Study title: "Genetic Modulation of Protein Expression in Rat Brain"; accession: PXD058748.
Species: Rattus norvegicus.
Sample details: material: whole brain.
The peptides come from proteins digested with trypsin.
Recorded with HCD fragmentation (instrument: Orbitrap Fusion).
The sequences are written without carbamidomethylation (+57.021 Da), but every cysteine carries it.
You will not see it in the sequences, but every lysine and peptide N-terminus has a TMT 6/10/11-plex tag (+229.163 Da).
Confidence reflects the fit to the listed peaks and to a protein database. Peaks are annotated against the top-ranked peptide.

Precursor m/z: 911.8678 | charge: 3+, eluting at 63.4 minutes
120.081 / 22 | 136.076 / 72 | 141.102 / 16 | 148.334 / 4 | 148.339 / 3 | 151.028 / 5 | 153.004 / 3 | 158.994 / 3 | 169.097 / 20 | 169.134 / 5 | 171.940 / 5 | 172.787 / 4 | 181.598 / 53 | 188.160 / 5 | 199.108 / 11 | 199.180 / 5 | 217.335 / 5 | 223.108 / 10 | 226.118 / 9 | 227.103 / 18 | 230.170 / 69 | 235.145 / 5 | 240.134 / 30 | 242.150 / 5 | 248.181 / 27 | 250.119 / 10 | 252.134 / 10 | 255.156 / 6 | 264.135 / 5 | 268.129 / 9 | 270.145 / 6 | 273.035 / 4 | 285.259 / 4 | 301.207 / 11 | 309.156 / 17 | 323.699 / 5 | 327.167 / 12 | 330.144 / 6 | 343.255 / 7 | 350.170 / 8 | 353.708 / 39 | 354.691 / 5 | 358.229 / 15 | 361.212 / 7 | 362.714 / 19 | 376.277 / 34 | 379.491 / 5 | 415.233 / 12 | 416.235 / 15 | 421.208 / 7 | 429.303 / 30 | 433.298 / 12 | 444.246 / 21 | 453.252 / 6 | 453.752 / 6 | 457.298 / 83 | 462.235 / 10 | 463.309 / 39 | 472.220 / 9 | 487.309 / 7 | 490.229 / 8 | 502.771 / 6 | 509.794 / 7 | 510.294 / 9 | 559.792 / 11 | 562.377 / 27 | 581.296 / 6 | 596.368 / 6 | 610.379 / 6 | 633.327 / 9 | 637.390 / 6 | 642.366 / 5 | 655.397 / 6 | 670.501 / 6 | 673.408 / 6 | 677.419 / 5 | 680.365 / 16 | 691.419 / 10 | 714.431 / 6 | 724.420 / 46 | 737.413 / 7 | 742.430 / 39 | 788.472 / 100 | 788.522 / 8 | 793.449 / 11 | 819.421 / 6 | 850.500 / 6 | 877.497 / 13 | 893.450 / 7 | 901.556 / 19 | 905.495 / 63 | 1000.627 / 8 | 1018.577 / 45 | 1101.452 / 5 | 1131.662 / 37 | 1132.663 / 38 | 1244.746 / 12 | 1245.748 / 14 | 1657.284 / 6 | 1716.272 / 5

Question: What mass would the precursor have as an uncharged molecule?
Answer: The value is 2732.582 Da, the product of (m/z − 1.00728) and 3.

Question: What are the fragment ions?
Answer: 376.277 -> y1 +K; 463.309 -> y2 +S; 562.377 -> y3 +V; 691.419 -> y4 +E; 788.472 -> y5 +P; 901.556 -> y6 +L; 1000.627 -> y7 +V; 301.207 -> b1 +A; 358.229 -> b2 +G; 457.298 -> b3 +V; 655.397 -> b5 +PT; 742.430 -> b6 +S; 905.495 -> b7 +Y; 1018.577 -> b8 +L; 1131.662 -> b9 +L; 1244.746 -> b10 +I; 673.408 -> y4-H2O; 793.449 -> y13-NH3++; 637.390 -> b5-H2O; 724.420 -> b6-H2O; 429.303 -> a3; 714.431 -> a6; 877.497 -> a7; 141.102 -> int. PA-CO; 169.097 -> int. PA; 199.108 -> int. PT; 227.103 -> int. PE; 240.134 -> int. PAA; 327.167 -> int. PAAS; 350.170 -> int. SYV; 421.208 -> int. ASYV; 490.229 -> int. PAASY; 136.076 -> Y immonium; 230.170 -> cleaved tag; 1132.663 -> b9 isotope; 1245.748 -> b10 isotope

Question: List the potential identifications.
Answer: AGVPTSYLLIPAASYVLPEVSK (prob. 99%)